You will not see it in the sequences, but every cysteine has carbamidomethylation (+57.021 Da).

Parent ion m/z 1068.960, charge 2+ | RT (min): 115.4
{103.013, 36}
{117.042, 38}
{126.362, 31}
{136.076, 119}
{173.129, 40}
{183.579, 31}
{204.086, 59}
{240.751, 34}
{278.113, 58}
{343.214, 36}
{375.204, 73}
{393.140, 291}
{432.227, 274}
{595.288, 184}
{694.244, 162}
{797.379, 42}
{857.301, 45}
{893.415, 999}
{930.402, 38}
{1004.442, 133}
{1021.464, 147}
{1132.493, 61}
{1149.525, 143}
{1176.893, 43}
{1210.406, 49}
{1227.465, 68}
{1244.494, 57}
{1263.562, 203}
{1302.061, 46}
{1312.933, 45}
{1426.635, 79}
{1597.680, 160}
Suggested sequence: YNDFGNYNQQPSNYGPMK (prob. 99%)
Modifications: none
Explained intensity: 86%
Bond coverage: 11 of 17
Organism: Homo sapiens
Order not shown by the fragments: Y1-N2, G5-N6, P11-N13, P16-K18
Annotation: immonium Y at 136.076, b2 at 278.113, y3 at 375.204, b3 at 393.140, y4 at 432.227, y5 at 595.288, b6-NH3 at 694.244, b7-NH3 at 857.301, y8 at 893.415, y16 2+ at 930.402, y9-NH3 at 1004.442, y9 at 1021.464, y10-NH3 at 1132.493, y10 at 1149.525, b10-NH3 at 1227.465, b10 at 1244.494, y11 at 1263.562, y12 at 1426.635, y14 at 1597.680

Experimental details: Source species: Homo sapiens. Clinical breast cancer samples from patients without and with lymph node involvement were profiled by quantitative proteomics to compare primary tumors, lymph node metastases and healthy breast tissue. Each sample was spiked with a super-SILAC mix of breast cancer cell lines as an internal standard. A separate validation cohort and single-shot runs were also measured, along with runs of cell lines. Method used for fragmentation: HCD.